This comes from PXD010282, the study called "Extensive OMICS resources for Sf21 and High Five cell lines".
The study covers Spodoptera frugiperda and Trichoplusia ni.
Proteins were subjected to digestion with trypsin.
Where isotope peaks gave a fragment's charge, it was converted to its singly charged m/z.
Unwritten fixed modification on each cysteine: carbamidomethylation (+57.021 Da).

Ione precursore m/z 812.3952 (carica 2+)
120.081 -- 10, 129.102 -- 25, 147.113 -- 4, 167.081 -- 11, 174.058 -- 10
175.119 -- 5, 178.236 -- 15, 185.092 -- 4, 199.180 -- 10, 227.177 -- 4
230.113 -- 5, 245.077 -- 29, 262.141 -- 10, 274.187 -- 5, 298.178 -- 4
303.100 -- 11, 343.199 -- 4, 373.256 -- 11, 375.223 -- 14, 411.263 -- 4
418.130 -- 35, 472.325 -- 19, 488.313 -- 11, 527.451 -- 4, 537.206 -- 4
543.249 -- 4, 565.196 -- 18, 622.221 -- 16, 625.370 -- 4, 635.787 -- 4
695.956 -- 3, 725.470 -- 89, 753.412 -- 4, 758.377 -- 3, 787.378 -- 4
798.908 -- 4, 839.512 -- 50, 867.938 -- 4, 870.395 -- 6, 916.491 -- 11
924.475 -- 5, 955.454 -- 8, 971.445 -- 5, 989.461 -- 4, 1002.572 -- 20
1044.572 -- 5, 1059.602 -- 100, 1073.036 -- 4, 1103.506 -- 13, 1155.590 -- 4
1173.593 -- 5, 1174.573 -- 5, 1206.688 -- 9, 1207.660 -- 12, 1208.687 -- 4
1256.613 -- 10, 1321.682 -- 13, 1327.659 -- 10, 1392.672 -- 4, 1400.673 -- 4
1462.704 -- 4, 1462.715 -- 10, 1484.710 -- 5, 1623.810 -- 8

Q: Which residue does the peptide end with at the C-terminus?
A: R, that is, arginine.

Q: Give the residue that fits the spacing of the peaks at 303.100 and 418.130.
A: The difference is 115.030, which corresponds to aspartate (D), residue mass 115.027.

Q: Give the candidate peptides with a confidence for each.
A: (ac)-MEDFGYNPGVVVVR [near certain]

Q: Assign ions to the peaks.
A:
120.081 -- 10 imm. F, 129.102 -- 25 unknown, 147.113 -- 4 unknown, 167.081 -- 11 unknown, 174.058 -- 10 b1
175.119 -- 5 y1, 178.236 -- 15 unknown, 185.092 -- 4 unknown, 199.180 -- 10 unknown, 227.177 -- 4 unknown
230.113 -- 5 unknown, 245.077 -- 29 int(ED), 262.141 -- 10 unknown, 274.187 -- 5 y2, 298.178 -- 4 unknown
303.100 -- 11 b2, 343.199 -- 4 unknown, 373.256 -- 11 y3, 375.223 -- 14 unknown, 411.263 -- 4 unknown
418.130 -- 35 b3, 472.325 -- 19 y4, 488.313 -- 11 unknown, 527.451 -- 4 unknown, 537.206 -- 4 a4
543.249 -- 4 unknown, 565.196 -- 18 b4, 622.221 -- 16 b5, 625.370 -- 4 unknown, 635.787 -- 4 unknown
695.956 -- 3 unknown, 725.470 -- 89 y7, 753.412 -- 4 unknown, 758.377 -- 3 unknown, 787.378 -- 4 unknown
798.908 -- 4 unknown, 839.512 -- 50 y8, 867.938 -- 4 unknown, 870.395 -- 6 unknown, 916.491 -- 11 unknown
924.475 -- 5 unknown, 955.454 -- 8 unknown, 971.445 -- 5 unknown, 989.461 -- 4 unknown, 1002.572 -- 20 y9
1044.572 -- 5 unknown, 1059.602 -- 100 y10, 1073.036 -- 4 unknown, 1103.506 -- 13 unknown, 1155.590 -- 4 unknown
1173.593 -- 5 unknown, 1174.573 -- 5 unknown, 1206.688 -- 9 unknown, 1207.660 -- 12 unknown, 1208.687 -- 4 unknown
1256.613 -- 10 unknown, 1321.682 -- 13 y12, 1327.659 -- 10 unknown, 1392.672 -- 4 unknown, 1400.673 -- 4 unknown
1462.704 -- 4 unknown, 1462.715 -- 10 unknown, 1484.710 -- 5 unknown, 1623.810 -- 8 unknown